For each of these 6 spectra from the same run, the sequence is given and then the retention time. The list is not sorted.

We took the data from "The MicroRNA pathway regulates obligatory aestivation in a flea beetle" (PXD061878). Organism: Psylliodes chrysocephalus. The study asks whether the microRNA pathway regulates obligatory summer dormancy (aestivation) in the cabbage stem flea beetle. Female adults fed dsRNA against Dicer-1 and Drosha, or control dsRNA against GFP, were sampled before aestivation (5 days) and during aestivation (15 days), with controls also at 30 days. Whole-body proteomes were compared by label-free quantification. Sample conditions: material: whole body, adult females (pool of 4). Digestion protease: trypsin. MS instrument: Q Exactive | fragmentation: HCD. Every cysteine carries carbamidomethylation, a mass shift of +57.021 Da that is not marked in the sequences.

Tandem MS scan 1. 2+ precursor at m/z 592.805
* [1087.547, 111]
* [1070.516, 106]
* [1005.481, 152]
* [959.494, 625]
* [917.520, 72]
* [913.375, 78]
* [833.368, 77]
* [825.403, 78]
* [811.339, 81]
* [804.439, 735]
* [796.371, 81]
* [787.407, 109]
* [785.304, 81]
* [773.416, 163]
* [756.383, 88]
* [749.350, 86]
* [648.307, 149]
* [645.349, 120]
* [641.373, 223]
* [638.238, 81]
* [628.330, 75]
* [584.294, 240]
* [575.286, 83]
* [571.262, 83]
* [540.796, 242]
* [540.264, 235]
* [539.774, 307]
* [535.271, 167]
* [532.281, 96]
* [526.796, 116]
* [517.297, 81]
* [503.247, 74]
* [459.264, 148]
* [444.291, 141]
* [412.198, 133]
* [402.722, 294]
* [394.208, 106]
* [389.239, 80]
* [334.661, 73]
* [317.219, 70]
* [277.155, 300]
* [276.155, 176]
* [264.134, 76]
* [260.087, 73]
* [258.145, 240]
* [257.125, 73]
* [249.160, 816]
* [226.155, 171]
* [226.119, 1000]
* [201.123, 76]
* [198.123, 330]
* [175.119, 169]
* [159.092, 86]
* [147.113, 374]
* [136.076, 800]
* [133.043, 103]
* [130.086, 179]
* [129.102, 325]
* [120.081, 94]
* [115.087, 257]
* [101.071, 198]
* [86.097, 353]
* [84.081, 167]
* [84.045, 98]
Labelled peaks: imm(E-H2O) = 84.045; imm(K-NH3) = 84.081; imm(L/I) = 86.097; imm(Q) = 101.071; y1-H2O = 129.102; y1-NH3 = 130.086; y1 = 147.113; imm(W) = 159.092; a2 = 198.123; b2 = 226.119; y2-H2O = 258.145; y2 = 276.155; y3 = 389.239; b3 = 412.198; y4 = 517.297; y8-H2O++ = 535.271; int QWQQ = 571.262; precursor-NH3++ = 584.294; y5-NH3 = 628.330; y5 = 645.349; y6-NH3 = 756.383; y6 = 773.416; b6 = 796.371; y7 = 959.494; y8-NH3 = 1070.516; y8 = 1087.547
Ranked matches:
1. PQWQQQIEK, high, 99%
RT: 22.8 min

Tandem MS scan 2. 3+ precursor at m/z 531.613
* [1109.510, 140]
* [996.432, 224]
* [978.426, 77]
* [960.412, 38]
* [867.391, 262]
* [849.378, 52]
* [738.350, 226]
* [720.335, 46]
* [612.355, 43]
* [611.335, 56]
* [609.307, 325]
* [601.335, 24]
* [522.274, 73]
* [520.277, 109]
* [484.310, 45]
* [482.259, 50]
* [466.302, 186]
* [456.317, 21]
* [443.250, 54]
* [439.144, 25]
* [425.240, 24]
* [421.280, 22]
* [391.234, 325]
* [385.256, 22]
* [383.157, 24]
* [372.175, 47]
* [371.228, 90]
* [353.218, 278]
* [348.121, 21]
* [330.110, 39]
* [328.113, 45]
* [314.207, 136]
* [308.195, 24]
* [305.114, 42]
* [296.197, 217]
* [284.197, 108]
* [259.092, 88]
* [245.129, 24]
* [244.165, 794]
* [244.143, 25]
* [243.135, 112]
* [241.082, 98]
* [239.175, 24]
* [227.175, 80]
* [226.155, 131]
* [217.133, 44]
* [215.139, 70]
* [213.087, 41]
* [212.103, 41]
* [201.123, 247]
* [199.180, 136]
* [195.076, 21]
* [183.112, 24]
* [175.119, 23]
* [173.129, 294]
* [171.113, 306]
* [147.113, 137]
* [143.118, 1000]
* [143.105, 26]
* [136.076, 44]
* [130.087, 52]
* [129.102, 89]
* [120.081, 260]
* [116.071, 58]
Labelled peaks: imm(F) = 120.081; y1-H2O = 129.102; y1-NH3 = 130.087; a2 = 143.118; y1 = 147.113; b2 = 171.113; int LS-CO = 173.129; int LS-H2O = 183.112; int IL-CO = 199.180; int LS = 201.123; int LE-CO = 215.139; int FP-CO = 217.133; y2-H2O = 226.155; int IL = 227.175; int EE-H2O = 241.082; int LE = 243.135; y2 = 244.165; int FP = 245.129; int EE = 259.092; b3 = 284.197; int ILS-H2O = 296.197; int ILS = 314.207; int ESM-H2O = 330.110; int ESM = 348.121; b4-H2O = 353.218; b4 = 371.228; int LEE = 372.175; y3 = 391.234; int SILE = 443.250; a5 = 456.317; b5-H2O = 466.302; b5 = 484.310; y4 = 522.274; y5 = 609.307; y6-H2O = 720.335; y6 = 738.350; y7-H2O = 849.378; y7 = 867.391; y8-H2O = 978.426; y8 = 996.432; y9 = 1109.510
Ranked matches:
1. GILSILEEESMFPK, high, 99%
RT: 78.6 min

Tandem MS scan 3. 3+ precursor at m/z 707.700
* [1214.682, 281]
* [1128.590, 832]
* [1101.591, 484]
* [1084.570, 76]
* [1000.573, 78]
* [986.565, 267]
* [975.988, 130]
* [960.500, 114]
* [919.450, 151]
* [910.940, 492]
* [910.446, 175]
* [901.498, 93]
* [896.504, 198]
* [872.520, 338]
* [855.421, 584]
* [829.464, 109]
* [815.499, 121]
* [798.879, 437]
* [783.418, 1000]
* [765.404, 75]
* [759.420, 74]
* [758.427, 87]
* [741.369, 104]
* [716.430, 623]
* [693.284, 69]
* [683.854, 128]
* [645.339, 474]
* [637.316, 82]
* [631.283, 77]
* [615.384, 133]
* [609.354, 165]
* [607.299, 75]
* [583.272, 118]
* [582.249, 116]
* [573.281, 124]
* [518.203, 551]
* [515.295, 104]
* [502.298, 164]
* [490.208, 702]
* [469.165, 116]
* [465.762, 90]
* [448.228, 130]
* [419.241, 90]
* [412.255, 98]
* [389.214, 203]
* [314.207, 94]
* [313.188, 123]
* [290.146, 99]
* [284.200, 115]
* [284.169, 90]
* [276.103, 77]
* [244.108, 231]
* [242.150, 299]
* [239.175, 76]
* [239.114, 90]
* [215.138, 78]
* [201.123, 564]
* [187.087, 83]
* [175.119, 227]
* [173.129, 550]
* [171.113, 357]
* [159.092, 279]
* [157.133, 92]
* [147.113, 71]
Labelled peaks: b2 = 171.113; y1 = 175.119; b3 = 284.200; int AIQ = 313.188; b4 = 412.255; y3 = 419.241; int N[Deamidated]DTH = 469.165; y5 = 645.339; y12++ = 683.854; y13++ = 741.369; y6 = 758.427; y14++ = 798.879; y7 = 829.464; y15++ = 855.421; y16-H2O++ = 910.446; y16-NH3++ = 910.940; y16++ = 919.450; y8 = 960.500; y17++ = 975.988; y10 = 1128.590
Ranked matches:
1. VAIQLN[Deamidated]DTHPAMAIPELMR, high, 99%
RT: 67.1 min

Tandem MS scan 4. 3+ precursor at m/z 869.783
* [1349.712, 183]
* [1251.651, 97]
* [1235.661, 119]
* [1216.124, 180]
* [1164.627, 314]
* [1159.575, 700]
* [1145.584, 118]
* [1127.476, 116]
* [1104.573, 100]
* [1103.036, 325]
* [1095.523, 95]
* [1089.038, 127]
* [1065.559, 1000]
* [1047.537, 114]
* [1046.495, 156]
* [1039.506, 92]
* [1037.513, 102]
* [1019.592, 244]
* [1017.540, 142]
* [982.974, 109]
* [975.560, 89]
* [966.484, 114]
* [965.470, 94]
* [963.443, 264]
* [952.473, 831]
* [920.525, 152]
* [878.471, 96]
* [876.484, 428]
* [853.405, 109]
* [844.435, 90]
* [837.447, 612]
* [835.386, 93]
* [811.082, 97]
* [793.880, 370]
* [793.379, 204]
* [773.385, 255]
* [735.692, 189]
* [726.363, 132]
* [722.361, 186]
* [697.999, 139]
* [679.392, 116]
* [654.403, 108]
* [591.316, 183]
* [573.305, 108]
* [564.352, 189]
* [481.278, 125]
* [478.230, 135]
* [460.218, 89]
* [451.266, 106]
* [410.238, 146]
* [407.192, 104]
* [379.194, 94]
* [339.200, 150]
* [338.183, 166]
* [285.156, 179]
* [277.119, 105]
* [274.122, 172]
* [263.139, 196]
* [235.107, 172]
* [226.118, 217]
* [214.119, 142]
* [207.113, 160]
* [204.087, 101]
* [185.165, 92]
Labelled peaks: int AY-CO = 207.113; int VN = 214.119; b3-H2O = 226.118; int AY = 235.107; int VNA = 285.156; y2 = 338.183; b4 = 407.192; int PVVN = 410.238; y3 = 451.266; b5-H2O = 460.218; b5 = 478.230; int PVVNA = 481.278; y4 = 564.352; b6-H2O = 573.305; b6 = 591.316; b8 = 835.386; y7 = 837.447; y16-NH3++ = 878.471; y8 = 952.473; b9 = 963.443; y9 = 1065.559; y10 = 1164.627; y11 = 1235.661; y12 = 1349.712
Ranked matches:
1. ATAYALQ[Deamidated]DQPVVNAVIDGTDILYR, fairly high, 90%
2. ATAYALQDQ[Deamidated]PVVNAVIDGTDILYR, very low, 5%
RT: 81.2 min

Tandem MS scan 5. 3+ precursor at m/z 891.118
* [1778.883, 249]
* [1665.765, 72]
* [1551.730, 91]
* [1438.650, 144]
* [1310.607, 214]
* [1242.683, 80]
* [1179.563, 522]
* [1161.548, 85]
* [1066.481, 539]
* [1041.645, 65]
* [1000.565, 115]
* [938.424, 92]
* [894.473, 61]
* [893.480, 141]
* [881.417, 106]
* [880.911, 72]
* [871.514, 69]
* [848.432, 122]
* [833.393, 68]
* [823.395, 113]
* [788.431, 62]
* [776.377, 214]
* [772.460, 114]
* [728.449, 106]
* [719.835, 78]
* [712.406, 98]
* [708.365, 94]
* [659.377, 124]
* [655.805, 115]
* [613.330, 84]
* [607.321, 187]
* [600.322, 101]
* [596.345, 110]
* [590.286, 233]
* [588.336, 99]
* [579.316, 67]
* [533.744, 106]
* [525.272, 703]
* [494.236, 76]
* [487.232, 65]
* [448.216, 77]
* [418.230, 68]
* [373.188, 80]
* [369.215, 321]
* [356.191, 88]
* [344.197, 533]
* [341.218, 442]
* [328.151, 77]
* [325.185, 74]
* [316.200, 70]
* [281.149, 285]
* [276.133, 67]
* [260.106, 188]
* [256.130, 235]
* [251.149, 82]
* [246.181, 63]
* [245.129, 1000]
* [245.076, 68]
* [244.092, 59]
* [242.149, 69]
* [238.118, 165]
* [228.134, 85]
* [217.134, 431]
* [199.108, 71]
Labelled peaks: int PT = 199.108; int PF-CO = 217.134; int LN = 228.134; int PTG-H2O = 238.118; int QL = 242.149; int DQ = 244.092; int PF = 245.129; b2 = 251.149; int PTG = 256.130; int MQ = 260.106; y2 = 281.149; int NLP = 325.185; int LNL = 341.218; int PFV = 344.197; int QLN = 356.191; int LPTG = 369.215; int QIM = 373.188; int MQLN = 487.232; b4 = 494.236; y4 = 525.272; b9++ = 533.744; b10++ = 590.286; b5 = 607.321; int PTGIPF = 613.330; b11++ = 655.805; b6 = 708.365; b12++ = 719.835; b13++ = 776.377; b7 = 823.395; b14++ = 833.393; b15-NH3++ = 881.417; y8 = 893.480; b8 = 938.424; b9 = 1066.481; b10-H2O = 1161.548; b10 = 1179.563; b11 = 1310.607; b12 = 1438.650; b13 = 1551.730; b15 = 1778.883
Ranked matches:
1. HLDQLTDDQIMQLNLPTGIPFVY, high, 99%
RT: 90.8 min

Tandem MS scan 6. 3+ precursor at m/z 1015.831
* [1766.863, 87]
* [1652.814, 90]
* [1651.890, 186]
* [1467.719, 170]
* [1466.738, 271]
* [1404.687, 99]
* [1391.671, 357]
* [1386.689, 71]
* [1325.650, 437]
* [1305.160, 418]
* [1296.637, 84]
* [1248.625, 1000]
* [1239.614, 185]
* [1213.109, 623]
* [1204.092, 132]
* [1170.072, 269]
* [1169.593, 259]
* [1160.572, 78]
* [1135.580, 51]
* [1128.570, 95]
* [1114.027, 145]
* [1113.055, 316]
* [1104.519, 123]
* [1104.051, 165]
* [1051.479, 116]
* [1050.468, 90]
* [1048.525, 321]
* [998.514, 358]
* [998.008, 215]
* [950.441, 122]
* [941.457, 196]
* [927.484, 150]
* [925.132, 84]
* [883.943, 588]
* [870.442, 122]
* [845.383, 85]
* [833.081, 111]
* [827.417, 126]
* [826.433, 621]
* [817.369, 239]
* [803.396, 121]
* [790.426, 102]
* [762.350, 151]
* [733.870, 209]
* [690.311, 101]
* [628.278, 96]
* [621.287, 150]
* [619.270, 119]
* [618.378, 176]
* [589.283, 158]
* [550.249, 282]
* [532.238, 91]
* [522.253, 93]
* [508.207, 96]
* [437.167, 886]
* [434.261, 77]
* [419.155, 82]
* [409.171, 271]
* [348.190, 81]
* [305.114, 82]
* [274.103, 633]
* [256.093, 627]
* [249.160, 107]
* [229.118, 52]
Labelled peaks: int LD = 229.118; b3-H2O = 256.093; b3 = 274.103; int AYI = 348.190; a4 = 409.171; b4-H2O = 419.155; y4 = 434.261; b4 = 437.167; a5 = 522.253; b5-H2O = 532.238; b5 = 550.249; y6 = 618.378; b6 = 621.287; b7-H2O = 690.311; y14++ = 733.870; y8 = 790.426; b8-H2O = 803.396; y16++ = 826.433; y17++ = 883.943; y9 = 927.484; y18++ = 941.457; b9 = 950.441; y19++ = 998.008; y10 = 998.514; y20++ = 1048.525; b10 = 1051.479; y21-H2O++ = 1104.051; y21-NH3++ = 1104.519; y21++ = 1113.055; y11 = 1135.580; y22-H2O++ = 1160.572; y22++ = 1169.593; y23-H2O++ = 1204.092; y23++ = 1213.109; y24-H2O++ = 1239.614; y24++ = 1248.625; y25-NH3++ = 1296.637; y25++ = 1305.160; y26++ = 1386.689; b27-H2O++ = 1391.671; y14 = 1466.738; y17 = 1766.863
Ranked matches:
1. DSAYIASLETLDN[Deamidated]GKPYAHAHGDLATSVK, high, 98%
RT: 44.8 min